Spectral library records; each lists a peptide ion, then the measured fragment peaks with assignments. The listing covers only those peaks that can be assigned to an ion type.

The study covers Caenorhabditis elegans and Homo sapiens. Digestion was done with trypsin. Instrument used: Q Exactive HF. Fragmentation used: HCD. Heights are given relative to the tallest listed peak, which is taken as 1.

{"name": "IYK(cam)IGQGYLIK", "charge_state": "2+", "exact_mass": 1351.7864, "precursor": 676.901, "peaks": [[101.071, 0.05, "Imm-Q"], [129.102, 0.63, "y1-H2O"], [130.086, 0.45, "y1-NH3"], [136.075, 1.00, "Imm-Y"], [147.113, 0.85, "y1"], [242.185, 0.06, "y2-H2O"], [249.159, 0.56, "a2"], [260.196, 0.33, "y2"], [277.155, 0.10, "b2"], [299.170, 0.06, "int IGQ"], [334.175, 0.12, "int GYL"], [373.281, 0.15, "y3"], [406.171, 0.06, "int GQGY"], [445.245, 0.09, "b3-NH3"], [462.275, 0.14, "b3"], [538.821, 0.08, "y9 2+"], [558.326, 0.05, "b4-NH3"], [575.348, 0.08, "b4"], [593.367, 0.15, "y5"], [778.445, 0.71, "y7"], [817.448, 0.20, "b7"], [891.527, 0.55, "y8"], [980.528, 0.13, "b8"], [1076.646, 0.21, "y9"], [1093.599, 0.10, "b9"], [1239.708, 0.05, "y10"]]}
Conf.: probable